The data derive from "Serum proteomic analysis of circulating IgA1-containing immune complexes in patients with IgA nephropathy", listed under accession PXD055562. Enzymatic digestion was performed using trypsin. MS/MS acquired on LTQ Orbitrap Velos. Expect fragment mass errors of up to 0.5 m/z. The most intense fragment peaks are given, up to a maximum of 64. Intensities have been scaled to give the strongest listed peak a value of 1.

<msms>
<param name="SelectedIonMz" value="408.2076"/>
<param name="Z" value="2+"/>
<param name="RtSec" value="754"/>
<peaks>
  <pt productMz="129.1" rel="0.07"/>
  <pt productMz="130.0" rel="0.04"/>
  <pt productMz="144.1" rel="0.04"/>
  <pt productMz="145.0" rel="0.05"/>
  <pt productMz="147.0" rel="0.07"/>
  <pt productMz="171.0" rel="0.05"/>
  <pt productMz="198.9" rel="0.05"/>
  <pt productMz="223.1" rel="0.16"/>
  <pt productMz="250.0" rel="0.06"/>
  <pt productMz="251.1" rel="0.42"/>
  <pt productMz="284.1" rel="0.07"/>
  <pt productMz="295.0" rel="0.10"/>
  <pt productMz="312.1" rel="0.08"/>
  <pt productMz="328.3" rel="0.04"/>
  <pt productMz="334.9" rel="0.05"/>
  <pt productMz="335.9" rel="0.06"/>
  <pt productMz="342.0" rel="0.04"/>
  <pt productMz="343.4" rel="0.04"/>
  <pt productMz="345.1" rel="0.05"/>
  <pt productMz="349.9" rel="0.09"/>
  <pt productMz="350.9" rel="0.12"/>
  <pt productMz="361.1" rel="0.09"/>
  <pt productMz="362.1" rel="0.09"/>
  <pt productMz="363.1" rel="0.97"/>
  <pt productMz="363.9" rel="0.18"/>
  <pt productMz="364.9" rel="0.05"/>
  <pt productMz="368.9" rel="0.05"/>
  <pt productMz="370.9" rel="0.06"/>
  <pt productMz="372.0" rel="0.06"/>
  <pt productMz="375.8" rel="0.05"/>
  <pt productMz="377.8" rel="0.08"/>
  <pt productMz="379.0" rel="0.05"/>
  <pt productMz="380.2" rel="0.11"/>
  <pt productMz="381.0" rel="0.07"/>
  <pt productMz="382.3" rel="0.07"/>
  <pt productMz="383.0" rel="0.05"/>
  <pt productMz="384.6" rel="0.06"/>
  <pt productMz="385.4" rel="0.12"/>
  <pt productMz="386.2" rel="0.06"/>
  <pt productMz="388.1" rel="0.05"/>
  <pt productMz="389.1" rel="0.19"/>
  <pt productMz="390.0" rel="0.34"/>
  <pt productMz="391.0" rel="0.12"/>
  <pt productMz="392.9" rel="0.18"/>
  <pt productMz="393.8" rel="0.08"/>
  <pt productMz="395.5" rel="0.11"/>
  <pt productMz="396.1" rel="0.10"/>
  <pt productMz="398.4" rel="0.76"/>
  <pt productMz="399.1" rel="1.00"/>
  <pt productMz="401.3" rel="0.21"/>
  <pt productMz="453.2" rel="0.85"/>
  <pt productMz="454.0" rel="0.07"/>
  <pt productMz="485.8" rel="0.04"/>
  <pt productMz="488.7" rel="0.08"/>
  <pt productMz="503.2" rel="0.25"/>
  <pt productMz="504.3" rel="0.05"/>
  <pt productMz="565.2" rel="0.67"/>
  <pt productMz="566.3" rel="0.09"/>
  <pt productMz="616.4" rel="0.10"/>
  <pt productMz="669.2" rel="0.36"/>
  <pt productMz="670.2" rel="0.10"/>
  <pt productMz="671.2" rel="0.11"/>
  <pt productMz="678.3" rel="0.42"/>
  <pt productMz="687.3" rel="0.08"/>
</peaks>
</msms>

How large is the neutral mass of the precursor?
The value is 814.401 Da, the product of (m/z − 1.00728) and 2.

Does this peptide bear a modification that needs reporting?
No, there is none to report.

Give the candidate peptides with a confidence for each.
HLSDLCK
How sure: fairly confident

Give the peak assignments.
{"129.1": "y1-H2O", "147.0": "y1", "223.1": "a2", "250.0": "y2", "251.1": "b2", "345.1": "y3-H2O", "363.1": "y3", "399.1": "p-H2O^2", "453.2": "b4", "565.2": "y5", "669.2": "b6", "670.2": "b6+i", "678.3": "y6"}

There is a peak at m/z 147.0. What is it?
At m/z 147.0: y1, corresponding to the last residue (K), charge 1+.

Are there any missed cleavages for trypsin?
None.

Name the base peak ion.
Assignment for m/z 399.1: p-H2O^2, i.e. the whole peptide after loss of water.